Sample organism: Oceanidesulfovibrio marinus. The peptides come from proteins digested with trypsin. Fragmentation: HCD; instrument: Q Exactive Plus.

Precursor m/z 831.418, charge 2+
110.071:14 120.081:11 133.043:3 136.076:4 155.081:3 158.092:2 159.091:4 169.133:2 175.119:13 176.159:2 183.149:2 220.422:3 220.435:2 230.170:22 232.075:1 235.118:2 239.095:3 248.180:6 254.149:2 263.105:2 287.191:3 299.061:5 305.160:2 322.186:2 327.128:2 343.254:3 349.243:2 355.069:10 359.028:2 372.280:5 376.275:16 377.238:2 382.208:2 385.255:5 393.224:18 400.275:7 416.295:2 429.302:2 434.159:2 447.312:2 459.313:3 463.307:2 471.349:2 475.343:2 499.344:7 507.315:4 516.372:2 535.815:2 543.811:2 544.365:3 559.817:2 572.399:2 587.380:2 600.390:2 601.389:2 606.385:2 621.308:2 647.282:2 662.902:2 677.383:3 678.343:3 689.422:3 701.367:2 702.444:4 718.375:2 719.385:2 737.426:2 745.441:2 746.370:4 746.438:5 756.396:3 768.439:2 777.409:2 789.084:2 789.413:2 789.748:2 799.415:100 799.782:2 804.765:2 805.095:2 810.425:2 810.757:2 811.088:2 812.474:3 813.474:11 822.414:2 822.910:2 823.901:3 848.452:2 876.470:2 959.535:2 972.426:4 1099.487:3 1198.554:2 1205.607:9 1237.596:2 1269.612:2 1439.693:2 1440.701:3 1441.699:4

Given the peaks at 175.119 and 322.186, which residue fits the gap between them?
The residue mass of phenylalanine (F) is 147.068, which matches the gap of 147.067.

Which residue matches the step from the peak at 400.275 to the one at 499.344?
For a gap of 99.069, the match is valine (V), with residue mass 99.068.

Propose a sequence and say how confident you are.
(tmt)-GLVTM(ox)EFMDAFR (prob. 0.95)

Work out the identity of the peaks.
799.415 p-CH4SO++ | 230.170 cleaved tag | 393.224 y3+ | 175.119 y1+ | 120.081 F immonium | 1205.607 b9-CH4SO+ | 400.275 b2+ | 499.344 b3+ | 372.280 a2+ | 287.191 b1+ | 812.474 b6-CH4SO+ | 1099.487 y9-CH4SO+ | 158.092 y1-NH3+ | 471.349 a3+ | 1198.554 y10-CH4SO+ | 822.910 p-H2O++ 13C | 876.470 b6+ | 305.160 y2-NH3+ | 959.535 b7-CH4SO+ | 1269.612 b9+ | 572.399 a4+ | 600.390 b4+ | 322.186 y2+ | 822.414 p-H2O++

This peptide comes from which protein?
D-glycero-beta-D-manno-heptose-7-phosphate kinase (rfaE1, A0ABX6NK64), residues 167 to 178.

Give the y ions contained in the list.
y1, y2 and y3.